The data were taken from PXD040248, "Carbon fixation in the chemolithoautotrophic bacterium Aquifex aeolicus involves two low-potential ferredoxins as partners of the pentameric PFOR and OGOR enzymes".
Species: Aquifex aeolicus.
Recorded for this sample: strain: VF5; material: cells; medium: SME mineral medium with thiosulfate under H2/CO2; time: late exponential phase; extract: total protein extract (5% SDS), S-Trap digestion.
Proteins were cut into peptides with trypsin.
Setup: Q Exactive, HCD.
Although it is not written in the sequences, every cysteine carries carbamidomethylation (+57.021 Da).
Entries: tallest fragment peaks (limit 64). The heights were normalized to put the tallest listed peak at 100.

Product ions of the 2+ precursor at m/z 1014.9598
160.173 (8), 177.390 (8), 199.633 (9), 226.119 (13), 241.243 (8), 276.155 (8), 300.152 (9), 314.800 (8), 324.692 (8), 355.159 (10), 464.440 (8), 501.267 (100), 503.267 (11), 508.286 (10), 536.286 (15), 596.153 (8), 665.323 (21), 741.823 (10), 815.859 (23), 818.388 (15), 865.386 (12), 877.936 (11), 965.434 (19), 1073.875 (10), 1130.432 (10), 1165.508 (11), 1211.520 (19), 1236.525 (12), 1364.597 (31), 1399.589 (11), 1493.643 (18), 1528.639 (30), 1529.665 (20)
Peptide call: IGEVHEGAATMDWMPQEK
Est. probability: 99%
Other possibilities: none found
Modified residues: none; Chemical formula: C87H133N23O29S2; Calculated monoisotopic mass: 2027.9081 Da; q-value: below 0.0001
Peak assignments: {"y4": 501.27, "y12": 1364.60, "b14": 1528.64, "y14++": 815.86, "b6": 665.32, "b12": 1211.52, "y13": 1493.64, "b5": 536.29, "y6": 818.39, "int PQ": 226.12, "y15++": 865.39, "y10": 1236.53, "y9": 1165.51, "a5": 508.29, "int PQE": 355.16, "b3": 300.15, "y2": 276.16}